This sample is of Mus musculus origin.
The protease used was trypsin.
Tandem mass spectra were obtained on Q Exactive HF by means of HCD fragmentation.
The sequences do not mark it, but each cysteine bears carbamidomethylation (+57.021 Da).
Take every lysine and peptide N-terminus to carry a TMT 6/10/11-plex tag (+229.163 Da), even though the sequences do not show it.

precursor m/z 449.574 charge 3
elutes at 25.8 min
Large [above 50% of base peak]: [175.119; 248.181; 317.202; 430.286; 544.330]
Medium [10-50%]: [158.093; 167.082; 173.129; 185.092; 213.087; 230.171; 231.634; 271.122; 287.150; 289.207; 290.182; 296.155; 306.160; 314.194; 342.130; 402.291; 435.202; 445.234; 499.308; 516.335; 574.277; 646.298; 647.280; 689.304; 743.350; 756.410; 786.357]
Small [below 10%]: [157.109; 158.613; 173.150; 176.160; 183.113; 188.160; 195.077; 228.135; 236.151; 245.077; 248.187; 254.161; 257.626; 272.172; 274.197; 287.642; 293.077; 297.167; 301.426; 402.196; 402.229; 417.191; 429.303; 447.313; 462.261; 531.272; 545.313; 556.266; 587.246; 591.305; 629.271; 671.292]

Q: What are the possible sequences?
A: SLNPDEMRR (confidence 99%)

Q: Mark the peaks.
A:
175.119 → y1
317.202 → b1
544.330 → b3
430.286 → b2
230.171 → cleaved tag
402.291 → a2
231.634 → y3^2
296.155 → y4^2
289.207 → a1
516.335 → a3
574.277 → y4-NH3
445.234 → y3-NH3
689.304 → y5-NH3
786.357 → y6-NH3
213.087 → int(PD)
314.194 → y2-NH3
158.093 → y1-NH3
756.410 → b5
342.130 → int(PDE)
185.092 → int(PD-CO)
287.150 → y4-H2O^2
417.191 → int(EMR)
629.271 → int(PDEMR)
402.196 → y6^2
287.642 → y4-NH3^2
157.109 → y1-H2O
591.305 → y4
462.261 → y3
245.077 → int(DE)
228.135 → int(LN)

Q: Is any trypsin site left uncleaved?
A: missed=1; after R8.

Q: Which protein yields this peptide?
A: Importin subunit alpha-5 (Kpna1, Q60960), residues 18 to 26.

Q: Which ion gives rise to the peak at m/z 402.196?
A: The peak at m/z 402.196 is assigned to y6^2, which represents the last 6 residues (PDEMRR), charge 2+.

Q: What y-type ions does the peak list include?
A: y1, y3, y4 and y6.